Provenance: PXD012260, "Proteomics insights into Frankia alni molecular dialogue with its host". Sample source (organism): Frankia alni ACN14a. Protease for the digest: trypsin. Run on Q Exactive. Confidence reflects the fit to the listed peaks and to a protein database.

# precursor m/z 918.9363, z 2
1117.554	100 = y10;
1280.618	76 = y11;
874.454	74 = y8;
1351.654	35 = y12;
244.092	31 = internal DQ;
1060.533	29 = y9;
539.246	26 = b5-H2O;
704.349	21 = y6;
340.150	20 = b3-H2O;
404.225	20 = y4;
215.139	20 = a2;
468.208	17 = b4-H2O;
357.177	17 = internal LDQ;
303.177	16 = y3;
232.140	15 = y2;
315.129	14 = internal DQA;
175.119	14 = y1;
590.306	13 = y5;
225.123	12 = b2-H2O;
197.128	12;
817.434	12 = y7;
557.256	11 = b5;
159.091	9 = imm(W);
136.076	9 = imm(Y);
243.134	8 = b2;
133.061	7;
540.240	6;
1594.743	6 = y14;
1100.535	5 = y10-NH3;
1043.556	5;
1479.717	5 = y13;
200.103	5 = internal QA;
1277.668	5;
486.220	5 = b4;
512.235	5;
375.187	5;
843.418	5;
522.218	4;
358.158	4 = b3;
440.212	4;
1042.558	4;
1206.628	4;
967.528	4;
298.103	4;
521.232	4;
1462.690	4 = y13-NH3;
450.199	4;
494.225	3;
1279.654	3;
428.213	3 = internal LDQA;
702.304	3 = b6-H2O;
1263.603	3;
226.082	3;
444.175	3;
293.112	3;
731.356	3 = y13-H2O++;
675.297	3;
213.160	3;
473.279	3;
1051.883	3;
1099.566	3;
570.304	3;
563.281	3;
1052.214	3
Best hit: ELDQAYGWGLNWTAGR, firm, 99%
Calculated monoisotopic mass: 1835.8591 Da
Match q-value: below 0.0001
Protein's organism: Frankia alni
Measured neutral mass: 1835.858 Da